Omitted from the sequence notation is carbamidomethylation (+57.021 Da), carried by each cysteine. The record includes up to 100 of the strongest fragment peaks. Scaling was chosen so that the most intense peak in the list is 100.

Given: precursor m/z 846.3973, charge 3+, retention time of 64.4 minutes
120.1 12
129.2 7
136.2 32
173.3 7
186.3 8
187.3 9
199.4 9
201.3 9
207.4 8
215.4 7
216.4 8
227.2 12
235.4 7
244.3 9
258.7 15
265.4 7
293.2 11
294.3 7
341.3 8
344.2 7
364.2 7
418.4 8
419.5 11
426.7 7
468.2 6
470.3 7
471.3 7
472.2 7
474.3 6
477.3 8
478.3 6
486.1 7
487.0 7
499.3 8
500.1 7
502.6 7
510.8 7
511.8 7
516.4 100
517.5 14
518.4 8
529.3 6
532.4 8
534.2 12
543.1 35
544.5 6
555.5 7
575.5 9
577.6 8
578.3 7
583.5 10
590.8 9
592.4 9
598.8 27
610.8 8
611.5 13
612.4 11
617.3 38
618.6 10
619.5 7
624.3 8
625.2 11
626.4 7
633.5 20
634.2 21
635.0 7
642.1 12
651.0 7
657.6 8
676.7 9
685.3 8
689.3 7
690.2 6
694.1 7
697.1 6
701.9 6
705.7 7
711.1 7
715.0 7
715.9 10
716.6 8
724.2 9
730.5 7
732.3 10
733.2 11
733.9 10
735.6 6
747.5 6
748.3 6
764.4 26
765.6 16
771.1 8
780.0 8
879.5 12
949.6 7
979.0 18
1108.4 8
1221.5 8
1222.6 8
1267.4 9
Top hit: ITYHPDGPEGQAYEVDFTPPFR picked at isotope +1
Certainty: low
Also possible: ITYHPDGPEGQ(+0.98)AYEVDFTPPFR - very low
Species: Mus musculus
Labelled peaks (first sequence):
120.1 → imm(F)
136.2 → imm(Y)
187.3 → a2+
215.4 → b2+
419.5 → y3+
499.3 → y4-NH3+
516.4 → y4+
517.5 → y4+ M+1
598.8 → b11++
617.3 → y5+
634.2 → b12++
735.6 → y12++
747.5 → y6-NH3+
764.4 → y6+
771.1 → b14-H2O++
780.0 → b14++
879.5 → y7+

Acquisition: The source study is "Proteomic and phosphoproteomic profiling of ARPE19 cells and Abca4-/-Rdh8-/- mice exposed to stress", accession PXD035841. The study's record names Homo sapiens and Mus musculus. Conditions of this sample: genotype: Abca4-/-Rdh8-/- double knockout; material: retina. The protein sample was treated with trypsin for digestion. For these measurements the instrument was Orbitrap Fusion Lumos and fragmentation was done by HCD. MS2 resolution: low (0.5 m/z tolerance).